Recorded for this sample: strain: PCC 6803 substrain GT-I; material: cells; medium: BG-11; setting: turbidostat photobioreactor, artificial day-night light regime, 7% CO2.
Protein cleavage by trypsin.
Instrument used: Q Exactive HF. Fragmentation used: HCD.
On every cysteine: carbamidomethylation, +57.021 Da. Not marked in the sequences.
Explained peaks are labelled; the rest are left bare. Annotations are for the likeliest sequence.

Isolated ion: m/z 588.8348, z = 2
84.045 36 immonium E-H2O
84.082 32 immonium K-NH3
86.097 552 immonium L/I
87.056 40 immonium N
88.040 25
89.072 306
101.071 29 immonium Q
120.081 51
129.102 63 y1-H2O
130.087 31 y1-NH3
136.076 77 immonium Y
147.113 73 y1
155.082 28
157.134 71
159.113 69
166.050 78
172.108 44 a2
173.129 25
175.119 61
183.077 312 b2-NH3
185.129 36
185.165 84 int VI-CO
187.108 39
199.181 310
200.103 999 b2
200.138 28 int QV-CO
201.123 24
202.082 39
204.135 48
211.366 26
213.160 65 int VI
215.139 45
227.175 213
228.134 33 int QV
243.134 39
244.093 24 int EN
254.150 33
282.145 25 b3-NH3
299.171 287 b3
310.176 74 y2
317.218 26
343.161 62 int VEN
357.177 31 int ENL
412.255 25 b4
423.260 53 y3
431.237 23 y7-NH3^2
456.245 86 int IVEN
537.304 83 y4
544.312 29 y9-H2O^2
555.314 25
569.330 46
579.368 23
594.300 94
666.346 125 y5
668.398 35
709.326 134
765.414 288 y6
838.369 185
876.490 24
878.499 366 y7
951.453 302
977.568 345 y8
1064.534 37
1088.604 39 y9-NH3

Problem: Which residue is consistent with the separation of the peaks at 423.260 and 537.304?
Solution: The step is 114.044; asparagine (N) has residue mass 114.043 and matches it.

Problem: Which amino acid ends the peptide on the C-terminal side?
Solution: Lysine, symbol K.

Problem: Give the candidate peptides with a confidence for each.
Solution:
1. AQVIVENLYK, probability 99%
Likely interfering peptide: LLLEDYQQR, charge 2, m/z 589.31; its peaks: y1 at 175.119, b2 at 227.175, y4 at 594.300, y5 at 709.326, y6 at 838.369, y7 at 951.453, y8 at 1064.534